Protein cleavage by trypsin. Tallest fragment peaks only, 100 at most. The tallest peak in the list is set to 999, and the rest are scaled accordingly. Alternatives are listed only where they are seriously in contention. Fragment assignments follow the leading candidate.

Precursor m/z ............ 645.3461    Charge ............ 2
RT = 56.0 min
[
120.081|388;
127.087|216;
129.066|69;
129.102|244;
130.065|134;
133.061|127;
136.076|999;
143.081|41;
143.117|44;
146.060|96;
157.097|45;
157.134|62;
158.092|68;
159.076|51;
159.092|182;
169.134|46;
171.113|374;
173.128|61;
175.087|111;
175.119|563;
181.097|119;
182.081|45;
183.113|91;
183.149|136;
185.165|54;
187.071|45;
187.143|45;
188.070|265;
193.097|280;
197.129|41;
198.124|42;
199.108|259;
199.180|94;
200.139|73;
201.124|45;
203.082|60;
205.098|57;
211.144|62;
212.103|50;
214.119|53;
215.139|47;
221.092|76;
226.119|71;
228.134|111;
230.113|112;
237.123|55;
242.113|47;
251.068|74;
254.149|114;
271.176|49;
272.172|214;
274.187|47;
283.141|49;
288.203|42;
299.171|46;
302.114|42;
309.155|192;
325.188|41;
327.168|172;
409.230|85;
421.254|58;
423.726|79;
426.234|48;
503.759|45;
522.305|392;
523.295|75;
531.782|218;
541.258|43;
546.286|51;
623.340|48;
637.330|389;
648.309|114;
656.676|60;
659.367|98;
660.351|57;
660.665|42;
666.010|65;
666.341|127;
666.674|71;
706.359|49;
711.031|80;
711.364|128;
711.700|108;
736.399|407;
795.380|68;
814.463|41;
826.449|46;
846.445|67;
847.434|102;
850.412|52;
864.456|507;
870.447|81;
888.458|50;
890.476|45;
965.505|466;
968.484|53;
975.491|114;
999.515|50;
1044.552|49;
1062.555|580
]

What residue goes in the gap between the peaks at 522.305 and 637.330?
The residue matching the gap of 115.025 is aspartate (D), residue mass 115.027.

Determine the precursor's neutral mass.
1288.678 Da, where the mass equals 2 times (m/z − 1.00728).

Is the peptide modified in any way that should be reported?
No reportable modification.

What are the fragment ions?
mz,ion
175.119,y1
274.187,y2
421.254,y3
522.305,y4
637.330,y5
736.399,y6
864.456,y7
965.505,y8
1062.555,y9
531.782,y9++
129.066,b2
228.134,b3
325.188,b4
426.234,b5
158.092,y1-NH3
846.445,y7-H2O
847.434,y7-NH3
423.726,y7-H2O++
1044.552,y9-H2O
200.139,a3
254.149,int GVP
309.155,int PTQ-H2O
327.168,int PTQ
541.258,int PTQVD
120.081,imm F

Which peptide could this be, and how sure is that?
AGVPTQVDTFVR
Assignment confidence: almost certain, 99%

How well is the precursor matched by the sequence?
That is an error of +0.1 ppm, since the calculated m/z is 645.3461.

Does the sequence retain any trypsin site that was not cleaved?
Zero.

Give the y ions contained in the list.
y1, y2, y3, y4, y5, y6, y7, y8 and y9.